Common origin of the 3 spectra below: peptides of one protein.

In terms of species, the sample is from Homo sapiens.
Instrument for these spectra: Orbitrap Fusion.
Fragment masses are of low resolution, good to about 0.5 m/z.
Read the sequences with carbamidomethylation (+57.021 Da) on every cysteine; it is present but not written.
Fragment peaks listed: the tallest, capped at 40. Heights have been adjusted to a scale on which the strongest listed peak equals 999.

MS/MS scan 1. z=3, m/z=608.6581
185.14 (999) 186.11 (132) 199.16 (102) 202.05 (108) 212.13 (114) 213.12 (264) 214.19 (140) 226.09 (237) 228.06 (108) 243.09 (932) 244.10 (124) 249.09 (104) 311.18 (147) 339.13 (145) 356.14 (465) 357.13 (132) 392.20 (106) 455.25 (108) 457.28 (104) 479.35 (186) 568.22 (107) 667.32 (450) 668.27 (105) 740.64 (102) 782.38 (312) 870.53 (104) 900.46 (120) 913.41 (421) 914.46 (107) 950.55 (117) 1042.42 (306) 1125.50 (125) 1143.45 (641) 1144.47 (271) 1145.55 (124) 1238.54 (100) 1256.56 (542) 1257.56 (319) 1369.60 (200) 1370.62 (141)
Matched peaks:
185.14	a2
213.12	b2
228.06	b4^2
392.20	y3
455.25	b4
457.28	y8^2
479.35	y4
568.22	b5
667.32	y6
668.27	y6 M+1
782.38	y7 or b7
913.41	y8
914.46	y8 M+1
1042.42	y9
1125.50	y10-H2O
1143.45	y10
1144.47	y10 M+1
1238.54	y11-H2O
1256.56	y11
1257.56	y11 M+1
1369.60	y12
1370.62	y12 M+1
Matches:
1. VINQILTEMDGMSTK[+8.0142]K[+8.0142] (99%)

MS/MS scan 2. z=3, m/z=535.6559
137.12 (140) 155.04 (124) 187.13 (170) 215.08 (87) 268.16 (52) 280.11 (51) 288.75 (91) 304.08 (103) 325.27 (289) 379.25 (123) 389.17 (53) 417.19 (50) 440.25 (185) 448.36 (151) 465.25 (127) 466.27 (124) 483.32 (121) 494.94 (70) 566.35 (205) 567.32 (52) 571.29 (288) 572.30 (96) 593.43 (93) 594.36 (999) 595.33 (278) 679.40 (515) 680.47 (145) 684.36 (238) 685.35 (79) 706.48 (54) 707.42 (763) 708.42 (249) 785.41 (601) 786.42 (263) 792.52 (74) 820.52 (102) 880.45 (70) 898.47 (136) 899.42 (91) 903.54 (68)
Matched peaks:
137.12	y1-H2O
155.04	y1
268.16	y2
280.11	b2
325.27	y3
379.25	b3
440.25	y4
448.36	b4-H2O
566.35	a5
571.29	y5
572.30	y5 M+1
594.36	b5
595.33	b5 M+1
679.40	a6
684.36	y6
685.35	y6 M+1
707.42	b6
708.42	b6 M+1
785.41	y7
786.42	y7 M+1
792.52	a7
820.52	b7
880.45	y8-H2O
898.47	y8
899.42	y8 M+1
903.54	b8-H2O
Matches:
1. R[+10.0083]IVSQLLTLMDGLK[+8.0142] (99%)

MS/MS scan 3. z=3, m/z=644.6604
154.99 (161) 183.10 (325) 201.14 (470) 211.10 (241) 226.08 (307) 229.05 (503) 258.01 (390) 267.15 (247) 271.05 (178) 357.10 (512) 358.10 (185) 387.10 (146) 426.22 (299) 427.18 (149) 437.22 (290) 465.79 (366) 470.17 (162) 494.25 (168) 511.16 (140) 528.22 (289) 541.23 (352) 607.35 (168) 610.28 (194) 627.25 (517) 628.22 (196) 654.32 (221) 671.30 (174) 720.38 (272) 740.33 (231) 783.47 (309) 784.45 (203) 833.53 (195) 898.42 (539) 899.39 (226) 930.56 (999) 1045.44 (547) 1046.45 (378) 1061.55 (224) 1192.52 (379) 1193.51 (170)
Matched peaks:
154.99	y1
226.08	y2
271.05	b3
426.22	y4
511.16	b5-NH3
528.22	b5
541.23	y5
610.28	b6-NH3
627.25	b6
628.22	b6 M+1
654.32	y6
740.33	b7
783.47	y7
784.45	y7 M+1
898.42	y8
899.39	y8 M+1
1045.44	y9
1046.45	y9 M+1
1192.52	y10
1193.51	y10 M+1
Matches:
1. QAAPCVLFFDELDSIAK[+8.0142] (99%)

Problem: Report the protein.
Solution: Transitional endoplasmic reticulum ATPase (VCP, P55072).

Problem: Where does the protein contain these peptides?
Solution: RIVSQLLTLMDGLK (323-336), QAAPCVLFFDELDSIAK (568-584), VINQILTEMDGMSTKK (600-615).

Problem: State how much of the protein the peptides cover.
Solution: 47 of its 806 residues (6%).